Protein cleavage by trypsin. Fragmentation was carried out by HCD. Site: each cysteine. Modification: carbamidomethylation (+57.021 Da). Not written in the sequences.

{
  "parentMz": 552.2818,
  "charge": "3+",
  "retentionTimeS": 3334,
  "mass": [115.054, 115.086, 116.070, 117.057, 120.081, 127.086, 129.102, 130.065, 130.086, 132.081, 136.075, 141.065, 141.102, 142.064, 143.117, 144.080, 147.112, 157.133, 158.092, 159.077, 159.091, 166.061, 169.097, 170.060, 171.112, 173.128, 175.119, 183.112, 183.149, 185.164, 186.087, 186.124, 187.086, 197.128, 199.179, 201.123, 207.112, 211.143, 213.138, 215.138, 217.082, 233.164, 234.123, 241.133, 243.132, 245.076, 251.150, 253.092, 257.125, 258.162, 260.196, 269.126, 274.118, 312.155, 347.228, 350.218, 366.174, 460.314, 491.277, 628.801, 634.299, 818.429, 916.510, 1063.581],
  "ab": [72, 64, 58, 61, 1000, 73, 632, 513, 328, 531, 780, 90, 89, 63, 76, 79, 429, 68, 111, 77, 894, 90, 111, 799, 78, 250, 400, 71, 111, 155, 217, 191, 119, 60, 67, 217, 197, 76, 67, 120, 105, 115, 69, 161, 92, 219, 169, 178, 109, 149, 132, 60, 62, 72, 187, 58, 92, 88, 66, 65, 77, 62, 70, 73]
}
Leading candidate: WVLHDWNDELSLK
How sure: confident, 99%
Alternatives: nothing close
PTMs: none | Formula: C77H111N19O22 | Calculated mass: 1653.8151 Da | Precursor error: +5.1 ppm | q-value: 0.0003 | Observed mass: 1653.824 Da
What each peak is: y1-H2O (129.102); y1-NH3 (130.086); y1 (147.112); imm. W (159.091); a2 (258.162); y2 (260.196); y3 (347.228); y4 (460.314); y10++ (628.801); y7 (818.429)